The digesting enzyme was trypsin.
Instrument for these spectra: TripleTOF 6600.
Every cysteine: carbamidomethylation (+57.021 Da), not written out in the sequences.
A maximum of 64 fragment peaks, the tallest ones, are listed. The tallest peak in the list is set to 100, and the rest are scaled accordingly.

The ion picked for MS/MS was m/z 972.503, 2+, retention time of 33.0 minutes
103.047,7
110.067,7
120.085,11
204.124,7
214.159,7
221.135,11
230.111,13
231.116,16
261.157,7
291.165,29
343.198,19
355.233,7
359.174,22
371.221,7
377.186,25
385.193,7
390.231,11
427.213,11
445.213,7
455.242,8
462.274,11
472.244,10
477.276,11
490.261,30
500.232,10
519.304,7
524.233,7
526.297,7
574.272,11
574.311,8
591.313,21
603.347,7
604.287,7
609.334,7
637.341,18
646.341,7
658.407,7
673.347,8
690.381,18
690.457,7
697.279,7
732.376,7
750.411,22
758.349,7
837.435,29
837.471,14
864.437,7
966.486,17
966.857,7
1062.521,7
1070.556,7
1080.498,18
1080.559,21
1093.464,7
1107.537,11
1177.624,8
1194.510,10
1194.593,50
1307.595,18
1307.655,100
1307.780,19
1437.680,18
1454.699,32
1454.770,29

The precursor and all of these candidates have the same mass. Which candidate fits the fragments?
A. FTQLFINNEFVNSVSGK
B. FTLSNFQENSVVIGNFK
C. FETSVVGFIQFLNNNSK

It's A: FTQLFINNEFVNSVSGK.

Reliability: very strong
Assignments:
120.085 → a1
221.135 → a2
230.111 → internal TQ
231.116 → b2-H2O
261.157 → internal LF
291.165 → y3
343.198 → internal TQL
359.174 → b3-H2O
377.186 → b3
390.231 → y4
462.274 → a4
472.244 → b4-H2O
477.276 → y5
490.261 → b4
574.272 → y6-NH3
591.313 → y6
609.334 → a5
637.341 → b5
673.347 → y7-NH3
690.381 → y7
750.411 → b6
837.435 → y8
864.437 → b7
966.486 → y9
1062.521 → y10-H2O
1080.559 → y10
1107.537 → b9
1194.593 → y11
1307.655 → y12
1437.680 → y13-NH3
1454.699 → y13